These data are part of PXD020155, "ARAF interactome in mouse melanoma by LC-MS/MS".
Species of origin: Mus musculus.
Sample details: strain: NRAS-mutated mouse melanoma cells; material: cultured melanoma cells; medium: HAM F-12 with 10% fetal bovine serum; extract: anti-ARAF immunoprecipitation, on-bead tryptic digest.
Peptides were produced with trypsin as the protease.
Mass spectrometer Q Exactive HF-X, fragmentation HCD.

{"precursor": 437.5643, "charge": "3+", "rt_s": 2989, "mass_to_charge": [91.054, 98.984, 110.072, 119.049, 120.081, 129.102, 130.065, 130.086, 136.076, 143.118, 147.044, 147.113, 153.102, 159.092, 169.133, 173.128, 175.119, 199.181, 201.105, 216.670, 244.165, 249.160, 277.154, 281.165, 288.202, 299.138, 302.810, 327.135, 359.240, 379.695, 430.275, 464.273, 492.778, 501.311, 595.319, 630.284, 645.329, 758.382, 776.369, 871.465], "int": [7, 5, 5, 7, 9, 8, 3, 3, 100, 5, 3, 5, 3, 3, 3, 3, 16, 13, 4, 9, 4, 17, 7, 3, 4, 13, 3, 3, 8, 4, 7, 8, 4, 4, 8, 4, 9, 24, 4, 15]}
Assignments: y1-H2O+ 129.102, y1-NH3+ 130.086, imm. Y 136.076, y1+ 147.113, internal YL-CO 249.160, internal YL 277.154, a2+ 299.138, b2+ 327.135, y5++ 379.695, y7++ 492.778, y4+ 595.319, y5+ 758.382, y6+ 871.465
Best hit: YYLLYYREK
Confidence in the match: 99%
Alternatives: none in contention
PTMs: none
Chemical formula: C65H91N13O16
Theoretical neutral mass: 1309.6707 Da
Bond coverage: 5 of 8
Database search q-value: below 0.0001
Stretches of unproven order: Y6-E8